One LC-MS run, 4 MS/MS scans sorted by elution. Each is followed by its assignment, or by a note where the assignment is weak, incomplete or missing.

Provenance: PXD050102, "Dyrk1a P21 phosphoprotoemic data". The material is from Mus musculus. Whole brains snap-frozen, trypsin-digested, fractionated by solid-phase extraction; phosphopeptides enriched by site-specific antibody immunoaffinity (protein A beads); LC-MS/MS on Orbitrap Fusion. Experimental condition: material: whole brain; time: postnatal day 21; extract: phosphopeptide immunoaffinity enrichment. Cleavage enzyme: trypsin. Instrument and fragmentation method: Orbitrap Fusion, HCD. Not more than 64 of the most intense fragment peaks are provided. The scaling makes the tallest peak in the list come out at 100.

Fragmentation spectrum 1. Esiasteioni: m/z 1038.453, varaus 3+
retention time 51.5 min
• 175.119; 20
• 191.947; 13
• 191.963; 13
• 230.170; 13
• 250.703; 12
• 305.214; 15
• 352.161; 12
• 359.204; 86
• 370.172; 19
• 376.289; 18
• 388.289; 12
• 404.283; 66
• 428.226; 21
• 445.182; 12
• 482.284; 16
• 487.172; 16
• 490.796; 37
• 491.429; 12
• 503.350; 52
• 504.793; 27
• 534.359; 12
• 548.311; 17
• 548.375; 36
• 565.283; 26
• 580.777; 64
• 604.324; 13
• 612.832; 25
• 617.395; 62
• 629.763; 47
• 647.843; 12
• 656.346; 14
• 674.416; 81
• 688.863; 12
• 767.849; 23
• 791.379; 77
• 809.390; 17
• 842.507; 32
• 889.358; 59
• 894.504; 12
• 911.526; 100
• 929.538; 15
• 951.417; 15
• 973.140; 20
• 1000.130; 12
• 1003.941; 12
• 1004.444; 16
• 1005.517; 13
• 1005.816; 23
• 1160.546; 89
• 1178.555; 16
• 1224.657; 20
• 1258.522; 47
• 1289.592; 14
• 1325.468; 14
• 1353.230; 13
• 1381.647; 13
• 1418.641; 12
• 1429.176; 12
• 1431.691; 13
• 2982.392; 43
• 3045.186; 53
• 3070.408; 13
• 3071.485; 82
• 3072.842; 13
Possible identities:
1. [TMTpro]-VVNGPAS[Phospho]PSESTSEEPGSQPEHS[Phospho]PSR (0.90)
2. [TMTpro]-VVNGPASPS[Phospho]ESTSEEPGSQPEHS[Phospho]PSR (0.10)
These differ only in where the modification sits.
Peaks accounted for for the first candidate:
• 175.119; 20 y1
• 191.947; 13 ?
• 191.963; 13 ?
• 230.170; 13 ?
• 250.703; 12 ?
• 305.214; 15 tag ion
• 352.161; 12 ?
• 359.204; 86 y3
• 370.172; 19 internal PGSQ
• 376.289; 18 a1
• 388.289; 12 ?
• 404.283; 66 b1
• 428.226; 21 y4-98
• 445.182; 12 y7^2
• 482.284; 16 ?
• 487.172; 16 ?
• 490.796; 37 ?
• 491.429; 12 ?
• 503.350; 52 b2
• 504.793; 27 ?
• 534.359; 12 ?
• 548.311; 17 ?
• 548.375; 36 ?
• 565.283; 26 y5-98
• 580.777; 64 y11-98^2
• 604.324; 13 ?
• 612.832; 25 ?
• 617.395; 62 b3
• 629.763; 47 y11^2
• 647.843; 12 ?
• 656.346; 14 ?
• 674.416; 81 b4
• 688.863; 12 ?
• 767.849; 23 ?
• 791.379; 77 y7-98
• 809.390; 17 ?
• 842.507; 32 b6
• 889.358; 59 y7
• 894.504; 12 ?
• 911.526; 100 b7-98
• 929.538; 15 ?
• 951.417; 15 ?
• 973.140; 20 ?
• 1000.130; 12 ?
• 1003.941; 12 y19-98^2
• 1004.444; 16 y19-98^2 iso1
• 1005.517; 13 ?
• 1005.816; 23 ?
• 1160.546; 89 y11-98
• 1178.555; 16 ?
• 1224.657; 20 b10-98
• 1258.522; 47 y11
• 1289.592; 14 y12-98
• 1325.468; 14 ?
• 1353.230; 13 ?
• 1381.647; 13 ?
• 1418.641; 12 y13-98
• 1429.176; 12 ?
• 1431.691; 13 ?
• 2982.392; 43 ?
• 3045.186; 53 ?
• 3070.408; 13 ?
• 3071.485; 82 ?
• 3072.842; 13 ?

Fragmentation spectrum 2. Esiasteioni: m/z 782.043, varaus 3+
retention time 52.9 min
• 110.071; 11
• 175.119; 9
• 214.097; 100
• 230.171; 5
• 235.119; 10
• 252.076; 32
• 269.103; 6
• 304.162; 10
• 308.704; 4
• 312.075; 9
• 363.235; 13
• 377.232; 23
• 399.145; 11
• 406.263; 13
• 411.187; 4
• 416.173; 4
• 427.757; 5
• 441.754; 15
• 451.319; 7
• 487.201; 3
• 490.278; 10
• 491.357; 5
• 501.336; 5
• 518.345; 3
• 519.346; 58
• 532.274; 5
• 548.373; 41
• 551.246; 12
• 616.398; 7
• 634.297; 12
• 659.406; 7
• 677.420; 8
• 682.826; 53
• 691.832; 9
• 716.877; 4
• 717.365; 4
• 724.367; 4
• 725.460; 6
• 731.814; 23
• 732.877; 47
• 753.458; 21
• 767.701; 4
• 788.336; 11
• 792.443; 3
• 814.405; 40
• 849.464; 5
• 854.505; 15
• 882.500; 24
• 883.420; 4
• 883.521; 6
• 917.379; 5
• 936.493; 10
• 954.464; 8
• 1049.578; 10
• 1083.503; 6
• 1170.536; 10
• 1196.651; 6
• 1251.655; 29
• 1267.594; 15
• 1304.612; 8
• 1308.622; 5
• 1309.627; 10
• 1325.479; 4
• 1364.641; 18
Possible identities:
1. [TMTpro]-TLPHEPPSEAS[Phospho]PGQVEER (0.98)
Peaks accounted for:
• 110.071; 11 H immonium
• 175.119; 9 y1
• 214.097; 100 ?
• 230.171; 5 ?
• 235.119; 10 internal PH
• 252.076; 32 ?
• 269.103; 6 ?
• 304.162; 10 y2
• 308.704; 4 ?
• 312.075; 9 ?
• 363.235; 13 ?
• 377.232; 23 b4^2
• 399.145; 11 ?
• 406.263; 13 b1
• 411.187; 4 internal EPPS
• 416.173; 4 ?
• 427.757; 5 ?
• 441.754; 15 b5^2
• 451.319; 7 ?
• 487.201; 3 ?
• 490.278; 10 b6^2
• 491.357; 5 ?
• 501.336; 5 b2-18
• 518.345; 3 ?
• 519.346; 58 b2
• 532.274; 5 y4
• 548.373; 41 ?
• 551.246; 12 ?
• 616.398; 7 b3
• 634.297; 12 y12-98^2
• 659.406; 7 ?
• 677.420; 8 ?
• 682.826; 53 y13-98^2
• 691.832; 9 ?
• 716.877; 4 b11-98^2
• 717.365; 4 ?
• 724.367; 4 ?
• 725.460; 6 a4
• 731.814; 23 y13^2
• 732.877; 47 ?
• 753.458; 21 b4
• 767.701; 4 ?
• 788.336; 11 ?
• 792.443; 3 ?
• 814.405; 40 y7
• 849.464; 5 ?
• 854.505; 15 a5
• 882.500; 24 b5
• 883.420; 4 y8-98
• 883.521; 6 ?
• 917.379; 5 ?
• 936.493; 10 ?
• 954.464; 8 y9-98
• 1049.578; 10 ?
• 1083.503; 6 y10-98
• 1170.536; 10 y11-98
• 1196.651; 6 ?
• 1251.655; 29 ?
• 1267.594; 15 y12-98
• 1304.612; 8 ?
• 1308.622; 5 ?
• 1309.627; 10 ?
• 1325.479; 4 ?
• 1364.641; 18 y13-98

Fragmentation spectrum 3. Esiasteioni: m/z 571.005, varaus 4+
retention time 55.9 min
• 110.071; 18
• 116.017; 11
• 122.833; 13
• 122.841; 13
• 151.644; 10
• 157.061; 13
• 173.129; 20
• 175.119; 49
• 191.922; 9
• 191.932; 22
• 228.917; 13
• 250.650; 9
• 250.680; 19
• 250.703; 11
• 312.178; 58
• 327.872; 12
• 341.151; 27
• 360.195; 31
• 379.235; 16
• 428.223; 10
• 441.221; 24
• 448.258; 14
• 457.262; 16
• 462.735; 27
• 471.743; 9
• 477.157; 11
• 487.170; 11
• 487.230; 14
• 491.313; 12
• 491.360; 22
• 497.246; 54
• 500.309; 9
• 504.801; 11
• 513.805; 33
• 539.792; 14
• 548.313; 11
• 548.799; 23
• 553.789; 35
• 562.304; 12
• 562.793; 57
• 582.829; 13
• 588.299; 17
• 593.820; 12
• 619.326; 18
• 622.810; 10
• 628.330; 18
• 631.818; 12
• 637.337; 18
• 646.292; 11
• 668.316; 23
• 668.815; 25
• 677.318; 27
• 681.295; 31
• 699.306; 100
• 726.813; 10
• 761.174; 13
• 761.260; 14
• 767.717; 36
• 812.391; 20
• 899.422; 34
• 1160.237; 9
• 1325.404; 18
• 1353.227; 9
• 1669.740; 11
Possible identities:
1. [TMTpro]-RLS[Phospho]NS[Phospho]SLC[Carbamidomethyl]SIEEEHR (0.65)
2. [TMTpro]-RLS[Phospho]NSS[Phospho]LC[Carbamidomethyl]SIEEEHR (0.35)
These differ only in where the modification sits.
Peaks accounted for for the first candidate:
• 110.071; 18 H immonium
• 116.017; 11 ?
• 122.833; 13 ?
• 122.841; 13 ?
• 151.644; 10 ?
• 157.061; 13 ?
• 173.129; 20 ?
• 175.119; 49 y1
• 191.922; 9 ?
• 191.932; 22 ?
• 228.917; 13 ?
• 250.650; 9 ?
• 250.680; 19 ?
• 250.703; 11 ?
• 312.178; 58 y2
• 327.872; 12 ?
• 341.151; 27 y5-18^2
• 360.195; 31 ?
• 379.235; 16 b4-98^2
• 428.223; 10 b4^2
• 441.221; 24 y3
• 448.258; 14 ?
• 457.262; 16 ?
• 462.735; 27 b5-98^2
• 471.743; 9 ?
• 477.157; 11 ?
• 487.170; 11 ?
• 487.230; 14 ?
• 491.313; 12 ?
• 491.360; 22 ?
• 497.246; 54 ?
• 500.309; 9 ?
• 504.801; 11 ?
• 513.805; 33 ?
• 539.792; 14 ?
• 548.313; 11 ?
• 548.799; 23 ?
• 553.789; 35 ?
• 562.304; 12 ?
• 562.793; 57 b7-98^2
• 582.829; 13 ?
• 588.299; 17 ?
• 593.820; 12 ?
• 619.326; 18 ?
• 622.810; 10 ?
• 628.330; 18 ?
• 631.818; 12 ?
• 637.337; 18 ?
• 646.292; 11 ?
• 668.316; 23 ?
• 668.815; 25 ?
• 677.318; 27 ?
• 681.295; 31 y5-18
• 699.306; 100 y5
• 726.813; 10 ?
• 761.174; 13 ?
• 761.260; 14 ?
• 767.717; 36 ?
• 812.391; 20 y6
• 899.422; 34 y7
• 1160.237; 9 ?
• 1325.404; 18 ?
• 1353.227; 9 ?
• 1669.740; 11 ?

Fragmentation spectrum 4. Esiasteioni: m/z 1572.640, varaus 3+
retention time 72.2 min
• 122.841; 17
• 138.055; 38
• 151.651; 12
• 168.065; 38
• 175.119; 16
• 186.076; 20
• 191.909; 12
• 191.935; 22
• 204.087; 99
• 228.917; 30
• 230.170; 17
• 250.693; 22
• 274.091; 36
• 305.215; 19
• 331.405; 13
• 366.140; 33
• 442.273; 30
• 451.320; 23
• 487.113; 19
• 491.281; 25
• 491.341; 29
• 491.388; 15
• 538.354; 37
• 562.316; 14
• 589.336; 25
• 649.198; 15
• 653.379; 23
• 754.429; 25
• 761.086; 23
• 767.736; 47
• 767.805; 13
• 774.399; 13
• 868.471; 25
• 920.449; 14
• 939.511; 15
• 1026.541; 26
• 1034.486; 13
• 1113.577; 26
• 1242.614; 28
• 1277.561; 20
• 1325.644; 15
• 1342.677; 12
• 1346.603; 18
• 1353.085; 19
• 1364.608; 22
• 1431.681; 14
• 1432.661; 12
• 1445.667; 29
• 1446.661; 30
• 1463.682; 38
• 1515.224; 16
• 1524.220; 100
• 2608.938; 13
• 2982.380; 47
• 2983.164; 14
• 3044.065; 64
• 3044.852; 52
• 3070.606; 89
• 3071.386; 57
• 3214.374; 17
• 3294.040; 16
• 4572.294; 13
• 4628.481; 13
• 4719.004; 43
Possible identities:
1. [TMTpro]-HFSEDNNESVPM[Oxidation]EC[Carbamidomethyl]DSFC[Carbamidomethyl]SDQNES[Phospho]EVESSANTDSK[TMTpro] (0.30)
2. [TMTpro]-HFSEDNNESVPM[Oxidation]EC[Carbamidomethyl]DS[Phospho]FC[Carbamidomethyl]SDQNESEVESSANTDSK[TMTpro] (0.30)
3. [TMTpro]-HFSEDNNESVPM[Oxidation]EC[Carbamidomethyl]DSFC[Carbamidomethyl]S[Phospho]DQNESEVESSANTDSK[TMTpro] (0.25)
These differ only in where the modification sits.
Peaks accounted for for the first candidate:
• 122.841; 17 ?
• 138.055; 38 ?
• 151.651; 12 ?
• 168.065; 38 ?
• 175.119; 16 ?
• 186.076; 20 ?
• 191.909; 12 ?
• 191.935; 22 ?
• 204.087; 99 ?
• 228.917; 30 ?
• 230.170; 17 ?
• 250.693; 22 ?
• 274.091; 36 ?
• 305.215; 19 tag ion
• 331.405; 13 ?
• 366.140; 33 ?
• 442.273; 30 b1
• 451.320; 23 y1
• 487.113; 19 ?
• 491.281; 25 ?
• 491.341; 29 ?
• 491.388; 15 ?
• 538.354; 37 y2
• 562.316; 14 ?
• 589.336; 25 b2
• 649.198; 15 internal PM[Oxidation]EC[Carbamidomethyl]D
• 653.379; 23 y3
• 754.429; 25 y4
• 761.086; 23 ?
• 767.736; 47 ?
• 767.805; 13 ?
• 774.399; 13 ?
• 868.471; 25 y5
• 920.449; 14 b5
• 939.511; 15 y6
• 1026.541; 26 y7
• 1034.486; 13 b6
• 1113.577; 26 y8
• 1242.614; 28 y9
• 1277.561; 20 b8
• 1325.644; 15 ?
• 1342.677; 12 ?
• 1346.603; 18 b9-18
• 1353.085; 19 ?
• 1364.608; 22 b9
• 1431.681; 14 ?
• 1432.661; 12 ?
• 1445.667; 29 b10-18
• 1446.661; 30 b10-17
• 1463.682; 38 b10
• 1515.224; 16 ?
• 1524.220; 100 ?
• 2608.938; 13 ?
• 2982.380; 47 ?
• 2983.164; 14 ?
• 3044.065; 64 ?
• 3044.852; 52 ?
• 3070.606; 89 ?
• 3071.386; 57 ?
• 3214.374; 17 ?
• 3294.040; 16 ?
• 4572.294; 13 ?
• 4628.481; 13 ?
• 4719.004; 43 ?